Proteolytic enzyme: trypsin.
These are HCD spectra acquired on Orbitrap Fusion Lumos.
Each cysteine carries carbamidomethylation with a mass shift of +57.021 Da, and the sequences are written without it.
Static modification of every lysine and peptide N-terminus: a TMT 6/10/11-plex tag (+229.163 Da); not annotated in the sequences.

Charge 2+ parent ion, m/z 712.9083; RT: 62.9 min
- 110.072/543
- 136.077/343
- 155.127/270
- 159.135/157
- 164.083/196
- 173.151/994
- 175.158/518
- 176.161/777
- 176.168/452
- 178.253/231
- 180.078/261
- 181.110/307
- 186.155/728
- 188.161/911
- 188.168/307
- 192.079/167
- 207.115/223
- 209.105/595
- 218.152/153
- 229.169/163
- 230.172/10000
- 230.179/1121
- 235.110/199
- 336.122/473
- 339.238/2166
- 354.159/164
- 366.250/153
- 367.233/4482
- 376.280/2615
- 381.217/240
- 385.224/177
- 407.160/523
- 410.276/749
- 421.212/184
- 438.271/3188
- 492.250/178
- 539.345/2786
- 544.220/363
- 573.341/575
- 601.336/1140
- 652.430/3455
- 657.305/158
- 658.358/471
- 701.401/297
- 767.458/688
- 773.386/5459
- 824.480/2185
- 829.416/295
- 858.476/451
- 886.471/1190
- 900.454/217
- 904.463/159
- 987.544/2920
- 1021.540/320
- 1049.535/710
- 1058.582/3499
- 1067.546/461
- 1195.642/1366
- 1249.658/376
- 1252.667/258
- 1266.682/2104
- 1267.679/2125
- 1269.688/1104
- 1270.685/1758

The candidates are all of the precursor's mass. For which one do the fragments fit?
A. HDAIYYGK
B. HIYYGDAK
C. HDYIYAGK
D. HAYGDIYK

D
Compare the matched b and y ions: 4 for A, 4 for B, 4 for C and 14 for D.

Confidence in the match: 0.99
Marked peaks:
ion	m/z
H immonium	110.07
Y immonium	136.08
internal-AY-28	207.12
intact tag	230.17
internal-AY	235.11
internal-YGD	336.12
a1	339.24
b1	367.23
y1	376.28
internal-AYGD	407.16
a2	410.28
b2	438.27
y2	539.35
a3	573.34
b3	601.34
y3	652.43
b4	658.36
y4	767.46
b5	773.39
y5	824.48
a6	858.48
b6	886.47
y6	987.54
a7	1021.54
b7	1049.54
y7	1058.58